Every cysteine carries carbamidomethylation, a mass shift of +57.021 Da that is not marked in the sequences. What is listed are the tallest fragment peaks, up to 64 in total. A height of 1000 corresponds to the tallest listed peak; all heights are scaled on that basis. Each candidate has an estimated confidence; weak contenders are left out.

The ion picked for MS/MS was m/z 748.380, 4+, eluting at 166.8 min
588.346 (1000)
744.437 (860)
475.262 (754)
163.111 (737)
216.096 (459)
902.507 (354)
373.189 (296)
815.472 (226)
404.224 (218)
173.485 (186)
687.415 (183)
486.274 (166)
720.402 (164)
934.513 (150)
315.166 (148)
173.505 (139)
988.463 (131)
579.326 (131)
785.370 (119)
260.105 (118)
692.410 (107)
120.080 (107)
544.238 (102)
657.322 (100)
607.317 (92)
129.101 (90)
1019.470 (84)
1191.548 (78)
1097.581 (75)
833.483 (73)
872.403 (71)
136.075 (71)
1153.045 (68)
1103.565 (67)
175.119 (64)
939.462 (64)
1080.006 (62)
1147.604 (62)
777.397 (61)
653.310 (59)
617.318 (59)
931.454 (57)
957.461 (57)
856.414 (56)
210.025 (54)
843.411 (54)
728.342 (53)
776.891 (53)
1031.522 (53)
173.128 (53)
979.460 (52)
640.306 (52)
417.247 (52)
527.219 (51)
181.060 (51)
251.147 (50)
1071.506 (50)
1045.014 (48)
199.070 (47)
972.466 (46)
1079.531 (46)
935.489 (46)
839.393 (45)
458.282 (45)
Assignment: SQVNDLQATFSGIHSFQDLSAGVLAQTR - very high
Molecular formula: C129H204N38O44
Intensity explained: 57%
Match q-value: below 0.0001
From protein: Perilipin-3 (Plin3, Q9DBG5)
Protein positions: 368-395
Precursor neutral mass: 2989.491 Da
Order taken from the database: S1-Q2, N4-D5, F10-D18, Q26-T27
Peak assignments:
m/z 588.346: y5
m/z 744.437: y7
m/z 475.262: y4
m/z 216.096: b2
m/z 902.507: y9
m/z 815.472: y8
m/z 404.224: y3
m/z 687.415: y6
m/z 315.166: b3
m/z 988.463: b18++
m/z 785.370: b7
m/z 120.080: imm F
m/z 544.238: b5
m/z 657.322: b6
m/z 1103.565: y21++
m/z 175.119: y1
m/z 939.462: b9-H2O
m/z 1080.006: b20-NH3++
m/z 957.461: b9
m/z 856.414: b8
m/z 979.460: b18-H2O++
m/z 199.070: b2-NH3
m/z 839.393: b8-NH3

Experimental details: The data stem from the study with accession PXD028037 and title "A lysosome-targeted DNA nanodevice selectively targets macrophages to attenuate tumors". The sample material stems from Mus musculus. Peptides were produced with trypsin as the protease. Acquisition details: instrument Orbitrap Fusion Lumos, fragmentation HCD.